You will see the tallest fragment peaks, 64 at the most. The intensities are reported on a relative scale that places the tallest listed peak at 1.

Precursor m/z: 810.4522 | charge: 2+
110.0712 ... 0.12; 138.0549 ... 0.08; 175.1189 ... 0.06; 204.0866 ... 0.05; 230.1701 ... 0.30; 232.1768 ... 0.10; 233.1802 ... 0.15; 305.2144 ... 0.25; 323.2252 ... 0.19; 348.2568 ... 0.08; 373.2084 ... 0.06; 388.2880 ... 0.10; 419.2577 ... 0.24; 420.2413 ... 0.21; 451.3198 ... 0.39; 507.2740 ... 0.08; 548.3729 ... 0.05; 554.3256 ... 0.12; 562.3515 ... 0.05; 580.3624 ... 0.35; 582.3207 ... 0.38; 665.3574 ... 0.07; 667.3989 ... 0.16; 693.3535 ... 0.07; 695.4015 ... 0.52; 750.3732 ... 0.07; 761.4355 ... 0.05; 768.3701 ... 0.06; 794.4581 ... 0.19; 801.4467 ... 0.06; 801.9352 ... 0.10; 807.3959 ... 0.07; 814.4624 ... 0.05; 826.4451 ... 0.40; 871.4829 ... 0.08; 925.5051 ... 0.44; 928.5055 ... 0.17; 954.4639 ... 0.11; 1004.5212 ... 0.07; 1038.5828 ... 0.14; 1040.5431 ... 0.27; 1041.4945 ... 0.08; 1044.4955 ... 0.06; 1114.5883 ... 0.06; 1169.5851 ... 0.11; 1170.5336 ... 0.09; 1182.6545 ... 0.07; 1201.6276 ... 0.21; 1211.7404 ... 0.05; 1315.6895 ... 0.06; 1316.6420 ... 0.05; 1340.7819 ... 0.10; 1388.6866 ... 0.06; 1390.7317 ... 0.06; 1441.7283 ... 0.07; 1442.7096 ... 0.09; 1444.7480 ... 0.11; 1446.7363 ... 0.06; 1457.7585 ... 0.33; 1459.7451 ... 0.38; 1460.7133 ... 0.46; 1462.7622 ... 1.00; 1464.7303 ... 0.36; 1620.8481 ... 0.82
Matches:
#1 [+304.2071]-NYIMVDEK[+304.2071] 99%
Modifications: a TMTpro tag on the N-terminus and a TMTpro tag on K8 | Formula: C60[13C]14H120N12[15N]4O21S | Calculated mass: 1618.8886 Da | Intensity explained: 35% | Bonds covered: 7 of 7 | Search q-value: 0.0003 | Protein: Unconventional myosin-XVIIIa (Myo18a, D3ZFD0) | Position in protein: 1129-1136 | Measured neutral mass: 1618.890 Da
Fragment ions: y1 at 451.3198, y2 at 580.3624, y4 at 794.4581, y6 at 1038.5828, b1 at 419.2577, b2 at 582.3207, b3 at 695.4015, b4 at 826.4451, b5 at 925.5051, b6 at 1040.5431, b7 at 1169.5851, y2-18 at 562.3515, a2 at 554.3256, precursor-18^2 at 801.4467, precursor-17^2 at 801.9352, tag ion at 305.2144

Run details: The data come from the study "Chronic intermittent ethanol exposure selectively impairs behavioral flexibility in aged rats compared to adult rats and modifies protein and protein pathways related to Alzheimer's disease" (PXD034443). The sample comes from Rattus norvegicus. Sample details: material: hippocampus; time: aged (70 weeks old at start); tmt mix: ethanol gavage and water gavage rats; fraction: 2. Proteins were subjected to digestion with trypsin. The instrument in this experiment was Q Exactive HF.